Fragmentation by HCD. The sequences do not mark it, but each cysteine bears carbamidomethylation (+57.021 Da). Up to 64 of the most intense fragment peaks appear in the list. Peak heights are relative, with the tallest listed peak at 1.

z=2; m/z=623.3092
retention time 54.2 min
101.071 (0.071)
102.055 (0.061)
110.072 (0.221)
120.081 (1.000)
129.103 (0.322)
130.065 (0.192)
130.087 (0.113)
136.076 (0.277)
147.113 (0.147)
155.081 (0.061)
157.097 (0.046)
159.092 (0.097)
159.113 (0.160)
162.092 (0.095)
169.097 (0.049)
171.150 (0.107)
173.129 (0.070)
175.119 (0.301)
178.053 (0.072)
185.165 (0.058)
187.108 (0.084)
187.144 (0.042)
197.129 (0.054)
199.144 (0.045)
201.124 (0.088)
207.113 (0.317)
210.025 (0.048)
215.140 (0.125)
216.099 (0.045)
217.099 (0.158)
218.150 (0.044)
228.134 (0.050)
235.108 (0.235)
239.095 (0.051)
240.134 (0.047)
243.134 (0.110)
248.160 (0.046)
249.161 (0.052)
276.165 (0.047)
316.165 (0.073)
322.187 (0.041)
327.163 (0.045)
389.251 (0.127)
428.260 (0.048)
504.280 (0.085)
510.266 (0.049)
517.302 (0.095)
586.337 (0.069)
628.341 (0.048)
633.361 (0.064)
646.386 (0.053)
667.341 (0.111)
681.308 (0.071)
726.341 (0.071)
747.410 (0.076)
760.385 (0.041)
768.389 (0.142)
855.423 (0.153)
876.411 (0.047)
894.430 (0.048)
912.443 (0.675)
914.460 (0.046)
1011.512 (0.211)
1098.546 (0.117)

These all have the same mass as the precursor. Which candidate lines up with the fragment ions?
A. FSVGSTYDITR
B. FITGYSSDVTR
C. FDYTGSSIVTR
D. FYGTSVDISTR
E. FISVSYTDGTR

Candidate A.

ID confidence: firm, 99%
Annotated peaks:
| m/z | ion |
|---|---|
| 120.081 | F immonium |
| 129.103 | VG-CO internal |
| 136.076 | Y immonium |
| 157.097 | VG internal |
| 159.113 | SV-CO internal |
| 169.097 | SV-H2O internal |
| 175.119 | y1 |
| 187.108 | SV internal |
| 187.144 | IT-CO internal |
| 197.129 | IT-H2O internal |
| 207.113 | a2 |
| 215.140 | IT internal |
| 217.099 | b2-H2O |
| 235.108 | b2 |
| 276.165 | y2 |
| 316.165 | b3-H2O |
| 389.251 | y3 |
| 504.280 | y4 |
| 667.341 | y5 |
| 768.389 | y6 |
| 855.423 | y7 |
| 894.430 | y8-H2O |
| 912.443 | y8 |
| 1011.512 | y9 |
| 1098.546 | y10 |